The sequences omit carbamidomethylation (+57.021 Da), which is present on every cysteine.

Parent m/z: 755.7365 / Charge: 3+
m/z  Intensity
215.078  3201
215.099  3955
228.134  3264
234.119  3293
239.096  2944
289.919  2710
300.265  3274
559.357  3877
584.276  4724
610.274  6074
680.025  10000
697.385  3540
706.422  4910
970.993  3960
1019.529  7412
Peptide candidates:
1. GAVPPSIQDLTDHDLFAIK(+72.02)R (35%)
2. other (65%)
Measured neutral mass: 2264.188 Da
Peak assignments: b3 = 228.134, y4 = 559.357, y17+++ = 680.025, y5 = 706.422, y16++ = 970.993, y17++ = 1019.529

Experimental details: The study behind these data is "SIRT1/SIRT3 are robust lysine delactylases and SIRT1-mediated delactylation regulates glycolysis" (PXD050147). The sample is from Homo sapiens. The study asks whether the sirtuins SIRT1 and SIRT3 remove lysine lactylation (Kla) and which proteins they target. Proteins from wild-type, SIRT1 knockout and SIRT3 knockout HepG2 cells were digested, and lactylated or acetylated peptides were enriched with pan-specific antibodies and quantified. Enzyme used for proteolysis: trypsin. Instrument: Q Exactive HF (fragmentation by HCD).